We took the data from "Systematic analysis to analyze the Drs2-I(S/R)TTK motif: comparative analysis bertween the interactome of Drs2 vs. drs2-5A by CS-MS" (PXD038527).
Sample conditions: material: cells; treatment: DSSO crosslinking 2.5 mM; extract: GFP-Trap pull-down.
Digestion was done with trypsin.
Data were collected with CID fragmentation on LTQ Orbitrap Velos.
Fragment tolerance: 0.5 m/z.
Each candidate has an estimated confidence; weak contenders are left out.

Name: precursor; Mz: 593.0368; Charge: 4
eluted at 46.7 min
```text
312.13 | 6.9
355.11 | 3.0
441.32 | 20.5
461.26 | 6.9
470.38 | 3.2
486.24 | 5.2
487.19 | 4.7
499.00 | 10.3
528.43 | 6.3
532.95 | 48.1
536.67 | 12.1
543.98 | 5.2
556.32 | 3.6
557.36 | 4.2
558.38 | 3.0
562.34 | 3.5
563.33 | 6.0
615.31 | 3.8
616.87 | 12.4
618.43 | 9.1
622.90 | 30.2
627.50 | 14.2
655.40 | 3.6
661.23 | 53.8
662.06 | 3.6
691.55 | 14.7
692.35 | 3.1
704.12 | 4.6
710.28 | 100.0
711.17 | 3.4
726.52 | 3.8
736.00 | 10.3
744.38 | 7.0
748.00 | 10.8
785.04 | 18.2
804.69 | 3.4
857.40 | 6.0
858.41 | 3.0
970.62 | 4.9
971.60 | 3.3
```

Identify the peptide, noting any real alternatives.
QIFDEELIKQEDEEYRER
Confidence: almost certain, 99%

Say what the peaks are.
[(710.28, "y16(3+)"), (661.23, "y15(3+)"), (622.90, "b10(2+) or y14(3+)"), (441.32, "y6(2+)"), (691.55, "y10(2+)"), (627.50, "y9(2+)"), (616.87, "y14-18(3+)"), (536.67, "y12(3+)"), (748.00, "y11(2+) or y17(3+)"), (736.00, "b12-18(2+)"), (499.00, "y7(2+) or y11(3+)"), (618.43, "y9-18(2+)"), (744.38, "b6-18"), (312.13, "y4(2+)"), (857.40, "b7-18"), (563.33, "y8(2+)"), (486.24, "b4-18"), (615.31, "b5-18"), (804.69, "y12(2+)")]

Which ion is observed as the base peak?
m/z 710.28, ion y16(3+), the last 16 residues (FDEELIKQEDEEYRER), charge 3+.

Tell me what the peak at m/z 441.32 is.
The m/z 441.32 peak is y6(2+), meaning the last 6 residues (EEYRER), charge 2+.

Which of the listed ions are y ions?
y4, y6, y8, y9, y10, y12, y15 and y16.

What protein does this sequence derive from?
General amino acid permease AGP1 (AGP1, P25376), residues 601 to 618.